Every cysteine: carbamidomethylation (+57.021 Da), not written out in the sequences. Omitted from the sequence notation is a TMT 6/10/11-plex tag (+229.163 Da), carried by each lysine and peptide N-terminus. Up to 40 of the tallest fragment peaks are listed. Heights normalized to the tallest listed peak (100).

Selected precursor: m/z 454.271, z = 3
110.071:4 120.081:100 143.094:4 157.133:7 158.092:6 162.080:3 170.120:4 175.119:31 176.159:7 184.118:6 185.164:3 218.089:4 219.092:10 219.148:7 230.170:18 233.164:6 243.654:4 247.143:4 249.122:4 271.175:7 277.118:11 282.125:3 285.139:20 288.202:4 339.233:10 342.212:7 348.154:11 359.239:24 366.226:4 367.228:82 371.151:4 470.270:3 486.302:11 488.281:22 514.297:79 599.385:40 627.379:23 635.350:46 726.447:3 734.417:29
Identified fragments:
  110.071 H immonium
  120.081 F immonium
  158.092 y1-NH3+
  175.119 y1+
  184.118 b1++
  219.148 int VF-CO
  230.170 whole tag
  247.143 int VF
  249.122 int FE-CO
  271.175 y2-NH3+
  277.118 int FE
  288.202 y2+
  339.233 a1+
  342.212 y3-NH3+
  348.154 int FEA
  359.239 y3+
  367.228 b1+
  470.270 y4-H2O+
  486.302 a2+
  488.281 y4+
  514.297 b2+
  599.385 a3+
  627.379 b3+
  635.350 y5+
  726.447 b4+
  734.417 y6+
Peptide matches:
  HFIVFEAIR	0.99
Chemical formula: C63[13C]4H102N15[15N]O14; Monoisotopic mass: 1359.7866 Da; Intensity explained: 88%; Backbone bonds with an ion: 8 of 8; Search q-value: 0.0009; Taxon: Nematostella vectensis; Neutral mass: 1359.791 Da; Order taken from the database: none

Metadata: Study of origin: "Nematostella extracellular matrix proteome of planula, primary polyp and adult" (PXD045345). Sample organism: Nematostella vectensis. Conditions of this sample: material: decellularized mesoglea (extracellular matrix). The sample was digested using trypsin. Data acquired on Q Exactive.